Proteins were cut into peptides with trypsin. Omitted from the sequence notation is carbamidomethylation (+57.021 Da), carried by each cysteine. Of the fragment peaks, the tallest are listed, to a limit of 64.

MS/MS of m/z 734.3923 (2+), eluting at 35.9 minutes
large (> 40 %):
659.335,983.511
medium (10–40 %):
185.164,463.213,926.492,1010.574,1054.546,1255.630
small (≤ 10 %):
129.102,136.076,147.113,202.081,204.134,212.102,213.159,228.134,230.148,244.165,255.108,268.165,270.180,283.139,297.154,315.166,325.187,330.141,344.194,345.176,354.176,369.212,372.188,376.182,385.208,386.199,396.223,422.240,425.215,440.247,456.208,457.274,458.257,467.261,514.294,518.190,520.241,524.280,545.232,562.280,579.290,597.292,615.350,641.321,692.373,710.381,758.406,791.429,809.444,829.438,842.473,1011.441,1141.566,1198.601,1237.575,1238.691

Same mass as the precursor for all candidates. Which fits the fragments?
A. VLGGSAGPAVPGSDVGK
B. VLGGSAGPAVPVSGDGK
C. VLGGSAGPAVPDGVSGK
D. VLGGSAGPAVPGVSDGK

B = VLGGSAGPAVPVSGDGK. Matching b and y ions: 16 for A, 18 for B, 16 for C and 16 for D.

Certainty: 99%
Peak annotations: 147.11 (y1) | 204.13 (y2) | 376.18 (y4) | 463.21 (y5) | 562.28 (y6) | 659.34 (y7) | 758.41 (y8) | 829.44 (y9) | 926.49 (y10) | 983.51 (y11) | 1054.55 (y12) | 1141.57 (y13) | 1198.60 (y14) | 1255.63 (y15) | 213.16 (b2) | 270.18 (b3) | 710.38 (b9) | 809.44 (b10) | 129.10 (y1-H2O) | 641.32 (y7-H2O) | 396.22 (b5-H2O) | 467.26 (b6-H2O) | 524.28 (b7-H2O) | 692.37 (b9-H2O) | 791.43 (b10-H2O) | 185.16 (a2) | 202.08 (int GGS) | 228.13 (int LGG) | 268.17 (int PAV) | 297.15 (int AGPA) | 315.17 (int LGGS) | 325.19 (int GPAV) | 456.21 (int PVSGD)
Further peaks fit a co-eluting peptide: TKDLPANLLQAQR/2 at m/z 734.42, with 230.15 (b2) | 345.18 (b3) | 458.26 (b4) | 615.35 (y5) | 1010.57 (y9)